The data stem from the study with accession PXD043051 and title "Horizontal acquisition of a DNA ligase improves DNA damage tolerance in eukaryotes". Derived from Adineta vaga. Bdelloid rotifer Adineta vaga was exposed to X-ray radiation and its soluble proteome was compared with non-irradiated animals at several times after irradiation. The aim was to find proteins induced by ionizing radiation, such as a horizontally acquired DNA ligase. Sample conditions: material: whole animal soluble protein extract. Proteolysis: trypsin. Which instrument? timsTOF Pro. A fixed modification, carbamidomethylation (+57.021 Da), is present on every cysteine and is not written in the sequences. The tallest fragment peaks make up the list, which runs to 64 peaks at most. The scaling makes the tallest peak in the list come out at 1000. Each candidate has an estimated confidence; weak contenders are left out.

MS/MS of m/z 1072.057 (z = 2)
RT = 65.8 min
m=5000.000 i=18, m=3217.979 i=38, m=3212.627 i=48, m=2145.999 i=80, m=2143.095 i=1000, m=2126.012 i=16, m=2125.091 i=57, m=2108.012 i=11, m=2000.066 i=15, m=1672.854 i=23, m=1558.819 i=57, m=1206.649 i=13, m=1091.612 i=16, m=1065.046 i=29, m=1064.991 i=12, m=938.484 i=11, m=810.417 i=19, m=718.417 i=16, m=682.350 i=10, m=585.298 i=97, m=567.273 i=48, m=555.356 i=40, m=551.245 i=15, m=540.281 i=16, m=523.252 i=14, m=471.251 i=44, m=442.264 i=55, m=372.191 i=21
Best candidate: SGLNVNPQQDGTTLYLPTPK
Confidence: 90%
Modifications: none
Share of listed intensity explained: 21%
Measured neutral mass: 2142.099 Da
Order taken from the database: S1-N4, D10-L14, P17-K20
Explained peaks:
mz,ion
372.19,b4+
442.26,y4+
471.25,b5+
555.36,y5+
585.30,b6+
682.35,b7+
718.42,y6+
810.42,b8+
938.48,b9+
1558.82,y14+
1672.85,y15+